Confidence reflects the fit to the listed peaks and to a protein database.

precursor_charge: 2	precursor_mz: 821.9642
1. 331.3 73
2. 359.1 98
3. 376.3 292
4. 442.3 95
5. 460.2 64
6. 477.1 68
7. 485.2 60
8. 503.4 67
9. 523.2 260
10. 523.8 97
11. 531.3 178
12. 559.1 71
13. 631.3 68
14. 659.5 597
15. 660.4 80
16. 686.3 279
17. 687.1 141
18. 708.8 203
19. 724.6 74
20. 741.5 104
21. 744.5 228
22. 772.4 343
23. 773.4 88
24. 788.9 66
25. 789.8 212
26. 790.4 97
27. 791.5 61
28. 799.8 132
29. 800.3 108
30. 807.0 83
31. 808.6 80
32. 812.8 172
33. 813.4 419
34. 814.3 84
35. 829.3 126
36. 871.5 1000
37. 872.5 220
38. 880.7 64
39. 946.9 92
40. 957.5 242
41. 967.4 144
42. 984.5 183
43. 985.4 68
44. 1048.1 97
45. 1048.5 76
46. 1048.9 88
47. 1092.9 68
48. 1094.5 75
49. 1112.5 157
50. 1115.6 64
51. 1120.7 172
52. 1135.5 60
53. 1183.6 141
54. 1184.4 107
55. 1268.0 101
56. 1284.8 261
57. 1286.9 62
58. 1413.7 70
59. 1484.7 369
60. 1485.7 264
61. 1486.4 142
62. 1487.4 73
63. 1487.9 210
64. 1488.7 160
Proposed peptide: (+229.16)-ETAQIGQYFK(+229.16)
Probability: 0.99
Precursor error: +0.4 ppm | Bond coverage: 9 of 9 | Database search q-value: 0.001 | Precursor neutral mass: 1641.914 Da
Peak assignments:
* 331.3 = a1
* 359.1 = b1
* 376.3 = y1
* 442.3 = b2-H2O
* 460.2 = b2
* 503.4 = a3
* 523.2 = y2
* 531.3 = b3
* 631.3 = a4
* 659.5 = b4
* 660.4 = b4 M+1
* 686.3 = y3
* 687.1 = y3 M+1
* 744.5 = a5
* 772.4 = b5
* 773.4 = b5 M+1
* 812.8 = precursor-H2O²⁺
* 829.3 = b6
* 871.5 = y5
* 872.5 = y5 M+1
* 957.5 = b7
* 967.4 = y6-NH3
* 984.5 = y6
* 985.4 = y6 M+1
* 1094.5 = y7-H2O
* 1112.5 = y7
* 1120.7 = b8
* 1183.6 = y8
* 1284.8 = y9

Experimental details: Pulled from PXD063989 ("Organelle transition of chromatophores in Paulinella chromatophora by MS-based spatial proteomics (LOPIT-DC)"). Taxonomy: Paulinella chromatophora. Sample conditions: material: cells; channels: 10 differential centrifugation fractions plus whole cell lysate. Proteolysis: trypsin. Instrument and fragmentation method: Orbitrap Fusion Lumos, CID. Expect fragment mass errors of up to 0.5 m/z.